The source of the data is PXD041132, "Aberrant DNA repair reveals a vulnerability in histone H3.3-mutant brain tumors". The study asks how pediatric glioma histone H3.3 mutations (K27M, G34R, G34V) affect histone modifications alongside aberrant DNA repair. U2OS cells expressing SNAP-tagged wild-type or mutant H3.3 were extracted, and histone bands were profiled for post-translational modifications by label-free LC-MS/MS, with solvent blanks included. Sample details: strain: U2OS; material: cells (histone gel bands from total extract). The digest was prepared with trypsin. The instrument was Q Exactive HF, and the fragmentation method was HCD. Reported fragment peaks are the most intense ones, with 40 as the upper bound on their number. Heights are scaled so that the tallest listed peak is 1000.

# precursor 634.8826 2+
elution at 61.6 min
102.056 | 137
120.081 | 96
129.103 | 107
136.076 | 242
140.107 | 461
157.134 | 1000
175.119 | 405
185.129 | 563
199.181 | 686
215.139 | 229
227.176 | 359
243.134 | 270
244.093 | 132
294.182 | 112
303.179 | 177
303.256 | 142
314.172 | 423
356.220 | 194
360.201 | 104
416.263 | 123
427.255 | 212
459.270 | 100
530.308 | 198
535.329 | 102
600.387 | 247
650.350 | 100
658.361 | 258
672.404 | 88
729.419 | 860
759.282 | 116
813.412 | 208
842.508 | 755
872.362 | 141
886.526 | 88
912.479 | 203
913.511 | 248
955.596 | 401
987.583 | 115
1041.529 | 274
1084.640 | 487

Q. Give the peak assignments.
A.
157.134 → a2
842.508 → y6
199.181 → LL-CO internal
185.129 → b2
1084.640 → y8
314.172 → b3
175.119 → y1
955.596 → y7
227.176 → LL internal
243.134 → IE internal
600.387 → y4
215.139 → IE-CO internal
427.255 → b4
356.220 → IEL internal
303.179 → y2
102.056 → imm E
416.263 → y3

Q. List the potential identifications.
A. AIELLEK[+56.0262]LQR (prob. 90%)

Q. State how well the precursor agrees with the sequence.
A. Theoretical m/z = 634.8823, thus error = +0.5 ppm.

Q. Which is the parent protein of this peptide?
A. Protein lin-7 homolog C (LIN7C, Q9NUP9), residues 17 to 26.

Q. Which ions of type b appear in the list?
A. b2, b3 and b4.

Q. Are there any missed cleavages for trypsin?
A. No, none.